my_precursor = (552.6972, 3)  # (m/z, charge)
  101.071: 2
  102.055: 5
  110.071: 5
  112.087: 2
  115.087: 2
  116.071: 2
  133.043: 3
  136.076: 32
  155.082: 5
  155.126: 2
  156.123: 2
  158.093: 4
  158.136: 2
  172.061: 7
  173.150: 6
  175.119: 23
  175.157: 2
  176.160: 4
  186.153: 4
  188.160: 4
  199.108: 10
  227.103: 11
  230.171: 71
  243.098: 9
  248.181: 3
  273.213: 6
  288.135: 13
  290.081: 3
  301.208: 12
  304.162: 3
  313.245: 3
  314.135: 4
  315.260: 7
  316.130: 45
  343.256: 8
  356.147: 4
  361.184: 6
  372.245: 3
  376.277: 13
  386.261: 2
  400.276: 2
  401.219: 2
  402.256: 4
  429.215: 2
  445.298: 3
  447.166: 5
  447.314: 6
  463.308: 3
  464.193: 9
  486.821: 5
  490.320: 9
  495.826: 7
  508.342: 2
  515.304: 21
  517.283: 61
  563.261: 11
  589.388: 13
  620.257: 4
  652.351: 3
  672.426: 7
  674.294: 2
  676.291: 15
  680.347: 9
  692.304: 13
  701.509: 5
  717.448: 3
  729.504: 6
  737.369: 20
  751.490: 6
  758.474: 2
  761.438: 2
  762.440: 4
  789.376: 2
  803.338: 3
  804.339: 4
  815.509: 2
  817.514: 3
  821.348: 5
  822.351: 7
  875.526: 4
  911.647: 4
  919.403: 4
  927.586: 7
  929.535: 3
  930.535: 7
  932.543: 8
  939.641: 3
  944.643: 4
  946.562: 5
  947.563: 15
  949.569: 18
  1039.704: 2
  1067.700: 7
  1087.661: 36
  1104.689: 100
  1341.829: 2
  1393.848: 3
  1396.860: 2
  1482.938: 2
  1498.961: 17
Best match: [TMT6plex]-AAK[TMT6plex]PLQVNK[TMT6plex] - 0.90
Theoretical neutral mass: 1655.0703 Da; Precursor mass error: -0.3 ppm; Share of listed intensity explained: 19%; Bonds covered: 7 of 8; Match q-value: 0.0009; Source protein: Serine/threonine-protein kinase VRK3 (VRK3, Q8IV63); Position in protein: 221-229; Neutral mass: 1655.070 Da
What each peak is: 101.071 -> Imm-Q | 230.171 -> intact tag | 273.213 -> a1 | 301.208 -> b1 | 372.245 -> b2 | 376.277 -> y1 | 490.320 -> y2 | 589.388 -> y3 | 701.509 -> a3 | 717.448 -> y4 | 729.504 -> b3 | 911.647 -> a5 | 927.586 -> y6 | 939.641 -> b5 | 1039.704 -> a6 | 1067.700 -> b6

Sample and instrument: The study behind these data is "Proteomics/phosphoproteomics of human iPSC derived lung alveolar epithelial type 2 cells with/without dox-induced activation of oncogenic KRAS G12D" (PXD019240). The sample is from Homo sapiens. Sample details: strain: iPSC line with NKX2-1 GFP and SFTPC tdTomato reporters; material: iPSC-derived alveolar epithelial type 2 cells; genotype: doxycycline-inducible KRAS G12D in AAVS1; extract: whole proteome; tmt mix: doxycycline vs vehicle. Protein cleavage by trypsin. The data come from Q Exactive HF-X. Peaks come from MaxQuant's processed lists, in which most multiply charged fragments are given as 1+.